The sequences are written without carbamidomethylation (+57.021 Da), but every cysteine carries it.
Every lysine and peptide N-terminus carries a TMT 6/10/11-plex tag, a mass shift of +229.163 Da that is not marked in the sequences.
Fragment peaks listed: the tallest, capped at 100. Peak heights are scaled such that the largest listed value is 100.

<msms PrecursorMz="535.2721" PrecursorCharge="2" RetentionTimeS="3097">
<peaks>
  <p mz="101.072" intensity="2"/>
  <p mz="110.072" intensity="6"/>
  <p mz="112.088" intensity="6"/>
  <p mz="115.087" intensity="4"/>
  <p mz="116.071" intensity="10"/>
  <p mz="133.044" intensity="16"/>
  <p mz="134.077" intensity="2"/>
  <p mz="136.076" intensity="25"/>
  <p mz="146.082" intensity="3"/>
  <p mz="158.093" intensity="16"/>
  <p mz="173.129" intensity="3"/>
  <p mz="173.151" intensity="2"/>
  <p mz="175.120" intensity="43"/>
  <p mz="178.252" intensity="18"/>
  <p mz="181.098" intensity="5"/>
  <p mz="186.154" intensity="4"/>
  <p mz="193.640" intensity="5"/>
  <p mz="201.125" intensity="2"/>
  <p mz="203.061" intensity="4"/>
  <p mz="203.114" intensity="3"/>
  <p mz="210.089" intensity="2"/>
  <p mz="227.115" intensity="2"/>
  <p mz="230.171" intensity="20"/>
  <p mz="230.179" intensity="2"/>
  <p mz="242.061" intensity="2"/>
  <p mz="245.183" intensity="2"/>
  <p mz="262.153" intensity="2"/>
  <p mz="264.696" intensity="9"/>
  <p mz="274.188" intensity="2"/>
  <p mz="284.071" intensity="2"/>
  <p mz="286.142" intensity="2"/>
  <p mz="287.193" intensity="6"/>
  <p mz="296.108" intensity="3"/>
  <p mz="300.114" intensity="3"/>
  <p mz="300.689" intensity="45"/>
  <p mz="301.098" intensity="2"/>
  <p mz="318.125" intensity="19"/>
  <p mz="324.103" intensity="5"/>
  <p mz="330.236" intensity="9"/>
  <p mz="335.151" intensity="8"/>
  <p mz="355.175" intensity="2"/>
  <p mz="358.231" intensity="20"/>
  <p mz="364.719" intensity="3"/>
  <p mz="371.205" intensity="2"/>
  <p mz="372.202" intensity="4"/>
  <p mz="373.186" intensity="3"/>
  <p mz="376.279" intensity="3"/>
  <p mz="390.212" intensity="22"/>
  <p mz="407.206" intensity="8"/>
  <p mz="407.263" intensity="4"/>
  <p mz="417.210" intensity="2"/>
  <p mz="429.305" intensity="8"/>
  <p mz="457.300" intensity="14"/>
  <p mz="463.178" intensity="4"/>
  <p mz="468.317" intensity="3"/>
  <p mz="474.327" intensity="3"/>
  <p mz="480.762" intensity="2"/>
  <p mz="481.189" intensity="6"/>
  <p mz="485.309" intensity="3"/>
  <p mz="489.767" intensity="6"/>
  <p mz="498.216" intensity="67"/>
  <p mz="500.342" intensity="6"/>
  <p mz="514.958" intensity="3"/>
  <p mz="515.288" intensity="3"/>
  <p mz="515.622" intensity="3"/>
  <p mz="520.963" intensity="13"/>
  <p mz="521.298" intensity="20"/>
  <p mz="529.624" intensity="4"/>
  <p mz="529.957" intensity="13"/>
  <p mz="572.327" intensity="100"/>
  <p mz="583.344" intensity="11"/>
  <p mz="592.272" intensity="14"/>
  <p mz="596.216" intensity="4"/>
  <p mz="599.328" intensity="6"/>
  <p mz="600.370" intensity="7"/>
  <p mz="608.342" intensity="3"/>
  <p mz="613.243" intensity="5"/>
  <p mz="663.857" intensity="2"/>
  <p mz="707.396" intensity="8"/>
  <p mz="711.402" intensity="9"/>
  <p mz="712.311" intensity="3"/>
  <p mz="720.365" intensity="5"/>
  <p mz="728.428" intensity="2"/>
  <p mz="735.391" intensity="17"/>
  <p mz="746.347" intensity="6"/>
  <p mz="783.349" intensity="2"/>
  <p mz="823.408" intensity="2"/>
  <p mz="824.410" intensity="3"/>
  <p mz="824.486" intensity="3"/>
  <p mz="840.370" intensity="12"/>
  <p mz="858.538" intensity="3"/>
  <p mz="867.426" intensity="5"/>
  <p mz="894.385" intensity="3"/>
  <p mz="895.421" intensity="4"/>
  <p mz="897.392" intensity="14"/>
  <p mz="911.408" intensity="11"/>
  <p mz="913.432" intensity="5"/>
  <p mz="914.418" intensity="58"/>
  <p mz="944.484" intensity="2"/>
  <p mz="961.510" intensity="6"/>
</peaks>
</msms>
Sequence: GAVDYCR (99%)
Precursor mass error: +6.7 ppm
Share of listed intensity explained: 48%
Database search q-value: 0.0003
From protein: Citryl-CoA lyase (Dhaf_3086, B8G048)
Residues: 153-159
Taxon: Desulfitobacterium hafniense
Observed mass: 1068.530 Da
Termini: one end was not made by the enzyme
Residues the ladder does not order: none
Annotation:
572.33: b4
498.22: y3
175.12: y1
136.08: Y immonium
230.17: tag ion
358.23: b2
318.13: y2-NH3
735.39: b5
133.04: C(cam) immonium
158.09: y1-NH3
457.30: b3
330.24: a2
707.40: a5
335.15: y2
429.31: a3
287.19: b1
481.19: y3-NH3
112.09: R-NH3 immonium
324.10: int YC
867.43: a6
613.24: y4
596.22: y4-NH3
895.42: b6
296.11: int YC-CO
712.31: y5
783.35: y6
286.14: int AVD

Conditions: The analysed material came from Desulfitobacterium hafniense DCB-2. Cell pellets sonicated, SDS-solubilised, FASP digestion with Lys-C/trypsin, TMT10plex labelling, pooled, OFF-Gel fractionation into 12 fractions; nano RP C18 LC on Orbitrap Fusion Lumos, top-speed DDA with HCD. Sample details: strain: DCB-2; material: cells; extract: OFF-Gel peptide fraction; fraction: 08. enzyme=trypsin. Fragmentation was carried out by HCD, with Orbitrap Fusion Lumos as the instrument.